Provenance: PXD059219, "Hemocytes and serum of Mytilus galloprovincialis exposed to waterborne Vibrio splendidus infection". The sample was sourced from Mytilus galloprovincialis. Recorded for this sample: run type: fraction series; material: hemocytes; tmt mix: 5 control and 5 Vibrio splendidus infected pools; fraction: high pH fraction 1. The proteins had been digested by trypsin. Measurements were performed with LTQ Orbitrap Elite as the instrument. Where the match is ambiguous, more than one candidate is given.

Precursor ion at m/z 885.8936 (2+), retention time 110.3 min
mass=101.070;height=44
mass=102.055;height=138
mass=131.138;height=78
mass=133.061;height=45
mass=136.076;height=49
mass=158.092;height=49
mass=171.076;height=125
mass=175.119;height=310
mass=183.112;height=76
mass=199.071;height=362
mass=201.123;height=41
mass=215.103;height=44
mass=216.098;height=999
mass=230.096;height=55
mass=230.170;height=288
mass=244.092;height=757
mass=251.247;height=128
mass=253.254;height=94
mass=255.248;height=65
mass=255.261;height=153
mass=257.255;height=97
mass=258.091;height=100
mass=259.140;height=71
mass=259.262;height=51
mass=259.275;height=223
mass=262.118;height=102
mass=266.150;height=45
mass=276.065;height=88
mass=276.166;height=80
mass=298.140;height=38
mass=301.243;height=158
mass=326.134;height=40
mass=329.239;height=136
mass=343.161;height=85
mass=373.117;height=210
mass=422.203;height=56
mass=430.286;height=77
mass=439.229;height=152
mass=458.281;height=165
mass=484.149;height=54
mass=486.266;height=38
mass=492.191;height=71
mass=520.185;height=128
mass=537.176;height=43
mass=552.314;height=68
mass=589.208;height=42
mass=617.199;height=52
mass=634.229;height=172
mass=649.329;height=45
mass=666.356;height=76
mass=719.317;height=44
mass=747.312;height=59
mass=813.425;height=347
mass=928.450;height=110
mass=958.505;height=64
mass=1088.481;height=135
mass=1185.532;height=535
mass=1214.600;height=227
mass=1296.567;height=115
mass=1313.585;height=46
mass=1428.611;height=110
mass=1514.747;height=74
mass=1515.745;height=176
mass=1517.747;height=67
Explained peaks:
101.070: Imm-Q
102.055: Imm-E
136.076: Imm-Y
158.092: y1-NH3
175.119: y1
215.103: int(VD)
216.098: a2
230.096: int(PC[Carbamidomethyl]-CO)
244.092: b2
258.091: int(PC[Carbamidomethyl])
259.140: y2-NH3
262.118: int(FN)
276.065: int(C[Carbamidomethyl]D)
276.166: y2
343.161: b3
373.117: int(PC[Carbamidomethyl]D)
422.203: y3-NH3
439.229: y3
520.185: int(PC[Carbamidomethyl]DF)
537.176: int(C[Carbamidomethyl]DFN)
552.314: y4
634.229: int(PC[Carbamidomethyl]DFN)
649.329: y5-NH3
666.356: y5
747.312: int(PC[Carbamidomethyl]DFNI)
813.425: y6
928.450: y7
1088.481: y8
1185.532: y9
1296.567: y10-NH3
1313.585: y10
1428.611: y11
Rank 1: [Carbamidomethyl]-GEVDQPC[Carbamidomethyl]DFNIYTR (weak, 55%) / GE[Carbamidomethyl]VDQPC[Carbamidomethyl]DFNIYTR (very weak, 20%) / another sequence or form (very weak, 25%)